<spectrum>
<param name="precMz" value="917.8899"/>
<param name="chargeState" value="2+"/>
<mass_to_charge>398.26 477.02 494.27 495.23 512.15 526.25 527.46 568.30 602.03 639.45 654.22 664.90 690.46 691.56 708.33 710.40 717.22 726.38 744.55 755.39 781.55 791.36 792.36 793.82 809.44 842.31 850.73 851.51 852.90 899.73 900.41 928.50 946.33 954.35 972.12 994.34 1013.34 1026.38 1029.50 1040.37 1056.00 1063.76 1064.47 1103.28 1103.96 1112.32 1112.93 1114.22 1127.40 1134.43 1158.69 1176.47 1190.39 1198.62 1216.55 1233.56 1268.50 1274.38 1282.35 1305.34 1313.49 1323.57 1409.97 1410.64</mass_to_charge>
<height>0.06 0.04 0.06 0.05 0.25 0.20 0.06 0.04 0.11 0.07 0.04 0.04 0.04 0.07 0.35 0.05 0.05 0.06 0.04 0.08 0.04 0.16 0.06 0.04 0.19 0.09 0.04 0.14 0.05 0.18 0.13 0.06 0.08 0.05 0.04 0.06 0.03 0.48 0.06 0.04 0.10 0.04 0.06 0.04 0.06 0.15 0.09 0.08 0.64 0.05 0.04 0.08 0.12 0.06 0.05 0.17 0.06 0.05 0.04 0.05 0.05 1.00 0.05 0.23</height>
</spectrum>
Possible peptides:
* QQPASPVTPEVVS(+79.97)DADD	strong, 90%
Monoisotopic mass: 1833.7670 Da
Mass error: -0.9 ppm
Matched intensity: 55%
Bond coverage: 6 of 16
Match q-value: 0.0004
Residues the ladder does not order: Q1-A4, P6-V7, P9-V11, S13-D17
Fragment matches: 602.03: y5; 1026.38: y9; 1127.40: y10 +T; 1323.57: y12 +PV; 1410.64: y13 +S; 512.15: b5; 708.33: b7 +PV; 809.44: b8 +T; 1134.43: b11 +PEV; 1233.56: b12 +V; 928.50: y9-H3PO4; 1029.50: y10-H3PO4; 494.27: b5-H2O; 690.46: b7-H2O; 791.36: b8-H2O; 1216.55: b12-NH3

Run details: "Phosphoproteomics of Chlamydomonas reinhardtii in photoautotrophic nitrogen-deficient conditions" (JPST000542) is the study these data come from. The sample: organism: Chlamydomonas reinhardtii; material: cells; medium: photoautotrophic, nitrogen-deficient, air with 5% CO2. enzyme=trypsin. The mass spectrometer used for acquisition was LTQ Orbitrap. Fragment m/z values are accurate only to about 0.5.